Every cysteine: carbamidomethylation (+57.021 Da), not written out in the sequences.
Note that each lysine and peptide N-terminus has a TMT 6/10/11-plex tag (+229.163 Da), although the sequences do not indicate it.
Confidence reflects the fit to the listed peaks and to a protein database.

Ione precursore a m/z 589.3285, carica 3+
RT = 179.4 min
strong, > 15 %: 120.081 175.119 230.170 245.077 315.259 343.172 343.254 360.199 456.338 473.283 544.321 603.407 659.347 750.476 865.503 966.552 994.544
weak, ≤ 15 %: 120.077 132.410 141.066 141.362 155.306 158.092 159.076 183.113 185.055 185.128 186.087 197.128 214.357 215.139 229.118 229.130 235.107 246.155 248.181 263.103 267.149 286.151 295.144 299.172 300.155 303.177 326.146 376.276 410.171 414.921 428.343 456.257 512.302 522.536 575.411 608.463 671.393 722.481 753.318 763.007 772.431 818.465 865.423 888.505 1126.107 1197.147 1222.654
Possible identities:
#1 LIFFDEIDAIGGAR (prob. 0.99)
Mods: only the fixed ones
Chemical formula: C79[13C]4H129N18[15N]O23
Theoretical neutral mass: 1764.9613 Da
Error: +1.3 ppm
Explained intensity: 92%
Backbone bonds with an ion: 13 of 13
Protein match: 26S proteasome regulatory subunit 7 (PSMC2, P35998)
Protein positions: 271-284
Specificity: one end was not made by the enzyme
Assigned peaks:
m/z 120.081: immonium F
m/z 158.092: y1-NH3
m/z 175.119: y1
m/z 185.128: int. AI
m/z 186.087: int. GGA
m/z 229.118: int. ID
m/z 229.130: y2-NH3
m/z 230.170: intact tag
m/z 235.107: int. FD-CO
m/z 245.077: int. DE
m/z 246.155: y2
m/z 263.103: int. FD
m/z 267.149: int. FF-CO
m/z 286.151: y3-NH3
m/z 295.144: int. FF
m/z 299.172: int. AIGG
m/z 300.155: int. IDA
m/z 303.177: y3
m/z 315.259: a1
m/z 343.172: y4-NH3
m/z 343.254: b1
m/z 360.199: y4
m/z 410.171: int. FFD
m/z 428.343: a2
m/z 456.257: y5-NH3
m/z 456.338: b2
m/z 473.283: y5
m/z 544.321: y6
m/z 575.411: a3
m/z 603.407: b3
m/z 659.347: y7
m/z 722.481: a4
m/z 750.476: b4
m/z 772.431: y8
m/z 865.503: b5
m/z 966.552: a6
m/z 994.544: b6
m/z 1222.654: b8

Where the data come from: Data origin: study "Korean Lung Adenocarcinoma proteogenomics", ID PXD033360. The sample was obtained from Homo sapiens. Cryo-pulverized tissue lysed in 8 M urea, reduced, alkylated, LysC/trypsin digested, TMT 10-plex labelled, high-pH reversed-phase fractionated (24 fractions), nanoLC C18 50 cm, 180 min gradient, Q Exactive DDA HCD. Digestion was done with trypsin. Fragmentation by HCD; spectra measured on Q Exactive.